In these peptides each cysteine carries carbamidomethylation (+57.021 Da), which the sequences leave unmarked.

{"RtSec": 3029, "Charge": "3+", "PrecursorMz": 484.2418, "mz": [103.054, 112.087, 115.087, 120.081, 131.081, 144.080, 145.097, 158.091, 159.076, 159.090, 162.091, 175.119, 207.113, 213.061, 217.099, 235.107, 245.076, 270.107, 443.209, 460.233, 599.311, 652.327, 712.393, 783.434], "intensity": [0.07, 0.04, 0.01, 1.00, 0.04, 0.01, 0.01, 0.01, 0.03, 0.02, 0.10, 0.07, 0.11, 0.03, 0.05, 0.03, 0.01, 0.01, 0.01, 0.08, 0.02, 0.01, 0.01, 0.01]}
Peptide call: FSATDEALRPMGR (highly likely)
Modifications: none
Elemental formula: C61H99N19O20S
Calculated mass: 1449.7034 Da
Error: +0.1 ppm
Bond coverage: 4 of 12
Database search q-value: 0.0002
Fragment matches: imm(F) (120.081), a2 (207.113), y4 (460.233), y1 (175.119), b2-H2O (217.099), internal-SA-CO (131.081), imm(R-NH3) (112.087), b2 (235.107), internal-SA (159.076), y5-NH3 (599.311), y6-NH3 (712.393), y4-NH3 (443.209), y7-NH3 (783.434), y12(2+) (652.327), internal-DE (245.076), y1-NH3 (158.091)

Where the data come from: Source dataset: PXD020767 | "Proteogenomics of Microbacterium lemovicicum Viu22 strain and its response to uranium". organism=Microbacterium sp. LEw-1055. Shotgun proteomics of the bacterium Microbacterium lemovicicum Viu22 exposed to 10 µM uranyl nitrate versus an untreated control, sampled at 30 min, 4 h and 24 h. Proteins were identified against a database derived from the strain's complete genome. Recorded for this sample: strain: Viu22. Proteolytic enzyme: trypsin. Acquisition instrument: Q Exactive HF.